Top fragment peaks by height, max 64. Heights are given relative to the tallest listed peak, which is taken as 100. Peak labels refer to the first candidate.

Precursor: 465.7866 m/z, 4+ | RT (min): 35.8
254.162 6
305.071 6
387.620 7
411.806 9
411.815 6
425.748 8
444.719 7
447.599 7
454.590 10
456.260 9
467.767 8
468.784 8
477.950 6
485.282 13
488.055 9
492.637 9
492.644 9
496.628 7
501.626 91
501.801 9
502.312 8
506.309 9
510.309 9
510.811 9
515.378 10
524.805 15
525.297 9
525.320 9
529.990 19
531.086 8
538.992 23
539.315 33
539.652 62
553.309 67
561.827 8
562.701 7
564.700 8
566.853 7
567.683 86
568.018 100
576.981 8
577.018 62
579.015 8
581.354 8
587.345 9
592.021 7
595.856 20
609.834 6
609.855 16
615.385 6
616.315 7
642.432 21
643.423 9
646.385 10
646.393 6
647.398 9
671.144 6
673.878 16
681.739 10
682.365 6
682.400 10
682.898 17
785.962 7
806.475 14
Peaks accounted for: y5+ (642.432), y11++ (646.393), b4+ (456.260), b9++ (524.805), b10++ +G (553.309), b11++ +L (609.855), b12++ +Q (673.878), b13+++ +R (501.626), b14+++ +L (539.315), b15+++ +L (577.018), y9-H2O++ (510.811), b14+++ isotope (539.652)
Call: AVRELPRPEGLQRLLL
Match confidence: 99%
Elemental formula: C83H146N26O22
Precursor mass error: +3.6 ppm
Bonds covered: 9 of 15
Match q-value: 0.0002
Stretches of unproven order: A1-E4, P6-E9

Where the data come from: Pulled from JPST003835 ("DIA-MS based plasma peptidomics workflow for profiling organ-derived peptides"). Material from Mus musculus was analysed. Sample details: material: liver; extract: endogenous peptide extract. Keep in mind that nobody digested this sample with a protease before measuring it. Spectrometer: timsTOF HT.